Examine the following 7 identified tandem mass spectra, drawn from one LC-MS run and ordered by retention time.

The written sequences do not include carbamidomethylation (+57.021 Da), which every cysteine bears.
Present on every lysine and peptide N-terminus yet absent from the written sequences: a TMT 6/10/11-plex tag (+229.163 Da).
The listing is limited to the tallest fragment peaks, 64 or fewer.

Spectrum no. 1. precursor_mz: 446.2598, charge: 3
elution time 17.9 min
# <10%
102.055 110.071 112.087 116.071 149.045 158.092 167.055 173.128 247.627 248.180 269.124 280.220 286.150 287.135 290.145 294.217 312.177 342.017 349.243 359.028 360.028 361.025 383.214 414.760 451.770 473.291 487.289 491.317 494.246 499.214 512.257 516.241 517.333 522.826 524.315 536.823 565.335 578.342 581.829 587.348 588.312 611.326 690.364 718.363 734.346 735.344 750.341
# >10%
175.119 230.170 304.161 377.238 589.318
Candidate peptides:
  KPFTDDR [fairly confident]
Modifications: only the fixed ones
Theoretical neutral mass: 1335.7552 Da
Precursor neutral mass: 1335.758 Da
Annotated peaks:
ion	m/z
imm R-NH3	112.087
y(1)-NH3	158.092
y(1)	175.119
intact tag	230.170
y(2)	290.145
b(1)(2+)	294.217
b(5)(2+)	524.315
b(6)(2+)	581.829
y(6)	750.341

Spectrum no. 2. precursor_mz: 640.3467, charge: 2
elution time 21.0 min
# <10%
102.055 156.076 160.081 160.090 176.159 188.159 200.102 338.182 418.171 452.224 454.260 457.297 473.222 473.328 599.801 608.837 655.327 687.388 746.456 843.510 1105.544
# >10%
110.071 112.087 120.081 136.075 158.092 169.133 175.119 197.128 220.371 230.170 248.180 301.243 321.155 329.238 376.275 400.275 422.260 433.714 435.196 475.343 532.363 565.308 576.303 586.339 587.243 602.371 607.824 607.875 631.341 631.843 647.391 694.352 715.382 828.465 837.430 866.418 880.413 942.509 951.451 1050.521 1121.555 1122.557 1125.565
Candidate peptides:
  VAGEEINYR [confident]
Modifications: only the fixed ones
Theoretical neutral mass: 1278.6771 Da
Species: Oceanidesulfovibrio marinus
Precursor neutral mass: 1278.679 Da
Annotated peaks:
ion	m/z
imm E	102.055
imm R-NH3	112.087
imm Y	136.075
y(1)-NH3	158.092
y(1)	175.119
intact tag	230.170
a(1)	301.243
y(2)-NH3	321.155
b(1)	329.238
y(2)	338.182
b(2)	400.275
y(3)-NH3	435.196
y(3)	452.224
b(3)	457.297
y(4)	565.308
b(4)	586.339
precursor-H2O(2+)	631.341
precursor-H2O(2+) iso1	631.843
a(5)	687.388
y(5)	694.352
b(5)	715.382
b(6)	828.465
y(7)	880.413
b(7)	942.509
y(8)	951.451

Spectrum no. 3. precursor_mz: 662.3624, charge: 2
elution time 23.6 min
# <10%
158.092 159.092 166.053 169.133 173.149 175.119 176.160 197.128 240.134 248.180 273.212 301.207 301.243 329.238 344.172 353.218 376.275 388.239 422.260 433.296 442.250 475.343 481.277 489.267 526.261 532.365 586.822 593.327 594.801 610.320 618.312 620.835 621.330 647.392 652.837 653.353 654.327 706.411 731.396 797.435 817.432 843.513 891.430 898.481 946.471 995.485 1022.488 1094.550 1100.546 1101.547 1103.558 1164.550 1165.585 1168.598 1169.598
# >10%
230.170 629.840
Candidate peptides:
  VCEICGK [fairly confident]
Modifications: only the fixed ones
Theoretical neutral mass: 1322.7092 Da
Species: Oceanidesulfovibrio marinus
Precursor neutral mass: 1322.710 Da
Annotated peaks:
ion	m/z
intact tag	230.170
a(1)	301.243
b(1)	329.238
y(1)	376.275
y(2)	433.296
b(2)	489.267
y(3)	593.327
b(3)	618.312
precursor-H2O(2+)	653.353
y(4)	706.411
b(4)	731.396
b(5)	891.430
y(6)	995.485

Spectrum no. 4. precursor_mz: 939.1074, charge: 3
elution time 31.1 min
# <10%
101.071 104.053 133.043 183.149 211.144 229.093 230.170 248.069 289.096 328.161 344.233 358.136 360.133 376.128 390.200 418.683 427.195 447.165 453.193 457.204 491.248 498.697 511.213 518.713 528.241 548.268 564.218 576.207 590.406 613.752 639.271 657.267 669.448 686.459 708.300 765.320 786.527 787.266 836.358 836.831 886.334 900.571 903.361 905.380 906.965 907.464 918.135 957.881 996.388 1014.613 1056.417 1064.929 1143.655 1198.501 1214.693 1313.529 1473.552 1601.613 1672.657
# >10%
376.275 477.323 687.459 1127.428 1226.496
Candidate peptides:
  CTGCGACMVSCQAENNVPITK [confident]
Modifications: only the fixed ones
Theoretical neutral mass: 2814.2997 Da
Precursor neutral mass: 2814.300 Da
Annotated peaks:
ion	m/z
imm Q	101.071
imm M	104.053
imm C(cam)	133.043
internal PI-CO	183.149
internal PI	211.144
internal NN	229.093
intact tag	230.170
internal SC	248.069
internal CQ	289.096
internal NNV	328.161
y(4)(2+)	344.233
internal ENN	358.136
internal CQA	360.133
internal SCQ	376.128
y(1)	376.275
b(1)	390.200
internal SCQA	447.165
internal ENNV	457.204
y(2)	477.323
b(2)	491.248
b(3)	548.268
y(3)	590.406
y(4)-H2O	669.448
y(4)	687.459
b(4)	708.300
b(5)	765.320
y(5)	786.527
b(6)	836.358
y(6)	900.571
b(7)	996.388
y(7)	1014.613
b(8)	1127.428
y(8)	1143.655
a(9)	1198.501
y(9)	1214.693
b(9)	1226.496
b(10)	1313.529
b(11)	1473.552
b(12)	1601.613
b(13)	1672.657

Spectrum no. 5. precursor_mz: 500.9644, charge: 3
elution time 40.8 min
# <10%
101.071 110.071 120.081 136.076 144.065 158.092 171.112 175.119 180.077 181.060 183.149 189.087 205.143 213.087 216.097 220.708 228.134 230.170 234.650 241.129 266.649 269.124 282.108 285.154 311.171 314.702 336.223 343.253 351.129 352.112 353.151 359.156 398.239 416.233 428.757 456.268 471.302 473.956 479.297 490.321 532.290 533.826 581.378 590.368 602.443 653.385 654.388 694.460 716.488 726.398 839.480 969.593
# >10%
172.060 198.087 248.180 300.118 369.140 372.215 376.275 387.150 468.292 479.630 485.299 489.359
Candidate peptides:
  RLEDLLPLM(+15.99)R [confident]
Modifications: oxidation on M9
Theoretical neutral mass: 1499.8697 Da
Species: Oceanidesulfovibrio marinus
Precursor neutral mass: 1499.871 Da
Annotated peaks:
ion	m/z
y(1)-NH3	158.092
y(1)	175.119
intact tag	230.170
y(4)-CH4SO(2+)	234.650
y(4)(2+)	266.649
b(3)(2+)	314.702
b(4)(2+)	372.215
b(5)(2+)	428.757
y(4)-CH4SO	468.292
precursor-CH4SO(3+)	479.630
b(6)(2+)	485.299
y(4)	532.290
b(7)(2+)	533.826
y(5)-CH4SO	581.378
b(8)(2+)	590.368
y(6)-CH4SO	694.460
b(4)-NH3	726.398
b(5)-NH3	839.480
b(6)	969.593

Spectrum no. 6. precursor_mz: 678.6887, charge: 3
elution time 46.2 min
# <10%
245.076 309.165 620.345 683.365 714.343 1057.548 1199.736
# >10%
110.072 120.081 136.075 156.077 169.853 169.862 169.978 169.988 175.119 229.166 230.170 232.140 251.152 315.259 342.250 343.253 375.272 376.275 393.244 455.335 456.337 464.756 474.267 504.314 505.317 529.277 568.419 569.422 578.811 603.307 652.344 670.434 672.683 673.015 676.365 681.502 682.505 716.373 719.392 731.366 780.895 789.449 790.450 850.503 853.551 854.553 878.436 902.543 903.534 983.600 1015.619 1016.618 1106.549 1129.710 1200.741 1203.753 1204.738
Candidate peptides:
  RDQAIDEVFQELEGR [confident]
Modifications: only the fixed ones
Theoretical neutral mass: 2033.0381 Da
Precursor neutral mass: 2033.044 Da
Annotated peaks:
ion	m/z
imm F	120.081
y(1)	175.119
intact tag	230.170
y(2)	232.140
b(2)(2+)	251.152
b(6)(2+)	464.756
y(4)	474.267
b(7)(2+)	529.277
b(8)(2+)	578.811
y(5)	603.307
b(9)(2+)	652.344
precursor-H2O(3+)	672.683
precursor-NH3(3+)	673.015
b(4)-NH3	683.365
y(6)-NH3	714.343
b(10)(2+)	716.373
y(6)	731.366
b(11)(2+)	780.895
y(7)	878.436
b(7)	1057.548
y(9)	1106.549

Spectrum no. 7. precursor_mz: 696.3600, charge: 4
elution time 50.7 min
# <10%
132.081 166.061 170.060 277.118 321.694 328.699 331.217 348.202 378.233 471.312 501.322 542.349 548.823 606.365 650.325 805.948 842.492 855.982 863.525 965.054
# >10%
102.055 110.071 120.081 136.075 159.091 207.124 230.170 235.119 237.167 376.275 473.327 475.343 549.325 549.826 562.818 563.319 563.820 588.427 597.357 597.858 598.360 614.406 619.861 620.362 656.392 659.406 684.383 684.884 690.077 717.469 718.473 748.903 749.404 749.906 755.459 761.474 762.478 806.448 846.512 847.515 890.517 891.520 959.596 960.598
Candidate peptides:
  LQANVSSGNTDLYTDWEWPK [fairly confident]
Modifications: only the fixed ones
Theoretical neutral mass: 2781.4016 Da
Species: Oceanidesulfovibrio marinus
Precursor neutral mass: 2781.411 Da
Annotated peaks:
ion	m/z
imm E	102.055
imm Y	136.075
imm W	159.091
intact tag	230.170
y(2)(2+)	237.167
y(3)-NH3(2+)	321.694
y(1)	376.275
b(2)	471.312
y(2)	473.327
b(3)	542.349
b(4)	656.392
y(3)	659.406
b(5)	755.459
b(6)	842.492

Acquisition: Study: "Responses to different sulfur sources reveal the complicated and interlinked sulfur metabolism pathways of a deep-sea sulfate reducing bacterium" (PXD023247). Derived from Oceanidesulfovibrio marinus. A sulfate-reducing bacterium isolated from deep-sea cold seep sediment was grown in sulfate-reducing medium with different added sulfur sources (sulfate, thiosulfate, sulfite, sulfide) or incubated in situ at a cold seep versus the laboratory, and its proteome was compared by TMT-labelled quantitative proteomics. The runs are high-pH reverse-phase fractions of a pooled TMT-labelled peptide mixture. Cells lysed by sonication in 8 M urea; reduced, alkylated, trypsin digested; TMT labelled, pooled; high-pH reverse-phase fractionation; nanoLC-MS/MS on Q Exactive Plus, NSI positive mode, data-dependent acquisition. Sample details: run type: fraction series; strain: CS1; material: cells. The sample was digested using trypsin. Fragmentation by HCD; spectra measured on Q Exactive Plus.